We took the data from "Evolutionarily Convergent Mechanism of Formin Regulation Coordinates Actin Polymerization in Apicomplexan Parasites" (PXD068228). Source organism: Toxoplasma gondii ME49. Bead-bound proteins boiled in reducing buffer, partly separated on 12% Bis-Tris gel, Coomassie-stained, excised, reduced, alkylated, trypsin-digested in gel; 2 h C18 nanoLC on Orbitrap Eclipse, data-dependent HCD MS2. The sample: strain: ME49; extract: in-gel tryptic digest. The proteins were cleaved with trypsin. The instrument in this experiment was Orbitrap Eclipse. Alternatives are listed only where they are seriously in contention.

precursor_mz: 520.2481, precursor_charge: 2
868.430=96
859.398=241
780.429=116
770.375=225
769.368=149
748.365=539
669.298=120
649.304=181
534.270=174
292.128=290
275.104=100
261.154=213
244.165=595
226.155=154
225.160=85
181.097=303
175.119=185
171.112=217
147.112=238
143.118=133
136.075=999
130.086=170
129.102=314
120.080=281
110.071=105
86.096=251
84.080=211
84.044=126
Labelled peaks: 147.11 = y(1); 261.15 = y(2); 534.27 = y(4); 748.37 = y(6); 292.13 = b(2); 129.10 = y(1)-H2O; 130.09 = y(1)-NH3; 859.40 = y(7)-NH3; 275.10 = b(2)-NH3; 84.04 = imm. Q-NH3; 84.08 = imm. K-NH3; 86.10 = imm. L/I; 136.08 = imm. Y
Peptide call: YQVDC(cam)LNK
Probability correct: 99%
Alternatives: none close
Mods: carbamidomethylation on C5 | Formula: C44H70N12O15S | Theoretical neutral mass: 1038.4804 Da | Error: +1.2 ppm | Intensity explained: 57% | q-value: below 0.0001 | From protein: Uncharacterized protein (TGME49_233870, S8GAC8) | Protein's organism: Toxoplasma gondii | Residues the ladder does not order: Y1-Q2, V3-D4, C5-L6